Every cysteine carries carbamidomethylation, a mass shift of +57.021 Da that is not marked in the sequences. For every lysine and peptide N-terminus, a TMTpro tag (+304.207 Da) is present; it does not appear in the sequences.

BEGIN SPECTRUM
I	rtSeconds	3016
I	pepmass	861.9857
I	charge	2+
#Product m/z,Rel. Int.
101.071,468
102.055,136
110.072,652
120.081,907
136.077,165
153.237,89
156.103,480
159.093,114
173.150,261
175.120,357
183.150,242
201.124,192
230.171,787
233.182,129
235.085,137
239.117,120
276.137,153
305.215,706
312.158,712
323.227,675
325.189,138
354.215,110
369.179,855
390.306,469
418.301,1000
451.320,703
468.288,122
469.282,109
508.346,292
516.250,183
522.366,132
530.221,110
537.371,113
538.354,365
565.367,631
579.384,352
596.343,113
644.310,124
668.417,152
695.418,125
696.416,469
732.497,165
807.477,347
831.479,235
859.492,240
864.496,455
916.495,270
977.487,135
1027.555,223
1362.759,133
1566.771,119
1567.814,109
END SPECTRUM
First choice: LFMYGPMAGK
Certainty: 0.99
Competing matches: none
Molecular formula: C68[13C]14H129N13[15N]4O18S2; Calculated mass: 1721.9494 Da; Precursor mass error: +4.3 ppm; Share of listed intensity explained: 44%; Bond coverage: 8 of 9; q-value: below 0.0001; Taxon: Mus musculus; Residues the ladder does not order: P6-M7
Peak annotations:
  120.081 imm. F
  136.077 imm. Y
  305.215 cleaved tag
  390.306 a1
  418.301 b1
  451.320 y1
  508.346 y2
  537.371 a2
  565.367 b2
  579.384 y3
  668.417 a3
  696.416 b3
  807.477 y5
  864.496 y6
  916.495 b5
  1027.555 y7

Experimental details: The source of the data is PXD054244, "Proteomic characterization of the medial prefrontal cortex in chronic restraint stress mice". The sample was taken from Mus musculus. The sample: material: medial prefrontal cortex. Protease used: trypsin. Note that the instrument was Orbitrap Fusion Lumos.